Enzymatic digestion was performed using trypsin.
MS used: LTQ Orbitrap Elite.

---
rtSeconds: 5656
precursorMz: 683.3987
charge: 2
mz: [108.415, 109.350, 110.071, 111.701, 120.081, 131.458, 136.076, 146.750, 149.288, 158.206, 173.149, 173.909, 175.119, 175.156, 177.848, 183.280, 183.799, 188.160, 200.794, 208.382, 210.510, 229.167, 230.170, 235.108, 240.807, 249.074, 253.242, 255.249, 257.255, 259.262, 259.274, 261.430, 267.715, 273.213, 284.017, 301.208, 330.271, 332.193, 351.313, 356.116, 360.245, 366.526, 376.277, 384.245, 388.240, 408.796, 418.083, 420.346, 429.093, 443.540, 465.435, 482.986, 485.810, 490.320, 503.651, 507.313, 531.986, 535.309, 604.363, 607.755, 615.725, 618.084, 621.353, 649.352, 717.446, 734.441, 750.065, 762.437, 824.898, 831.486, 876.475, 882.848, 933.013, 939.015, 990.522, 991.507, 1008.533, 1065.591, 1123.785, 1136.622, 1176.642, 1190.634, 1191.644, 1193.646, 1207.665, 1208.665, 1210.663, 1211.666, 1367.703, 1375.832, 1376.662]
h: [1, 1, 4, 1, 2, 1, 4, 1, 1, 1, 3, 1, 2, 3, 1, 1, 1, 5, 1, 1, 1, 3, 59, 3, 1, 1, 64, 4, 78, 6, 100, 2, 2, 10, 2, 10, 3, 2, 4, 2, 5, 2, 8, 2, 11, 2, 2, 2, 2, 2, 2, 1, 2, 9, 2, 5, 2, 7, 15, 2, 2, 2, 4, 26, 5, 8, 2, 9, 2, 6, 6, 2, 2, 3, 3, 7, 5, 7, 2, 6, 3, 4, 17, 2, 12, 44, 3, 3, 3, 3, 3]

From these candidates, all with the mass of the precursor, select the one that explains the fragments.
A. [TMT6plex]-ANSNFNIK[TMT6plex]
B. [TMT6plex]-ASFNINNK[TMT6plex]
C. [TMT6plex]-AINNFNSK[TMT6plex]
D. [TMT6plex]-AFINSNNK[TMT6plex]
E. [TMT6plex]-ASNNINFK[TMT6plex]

[TMT6plex]-ASFNINNK[TMT6plex], option B. The matched b and y ions number 4 for A, 13 for B, 4 for C, 8 for D and 5 for E.

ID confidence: 0.99
Fragment matches:
376.277 → y1
490.320 → y2
604.363 → y3
717.446 → y4
831.486 → y5
1065.591 → y7
301.208 → b1
388.240 → b2
535.309 → b3
649.352 → b4
762.437 → b5
876.475 → b6
990.522 → b7
273.213 → a1
360.245 → a2
507.313 → a3
621.353 → a4
734.441 → a5
120.081 → imm F
230.170 → cleaved tag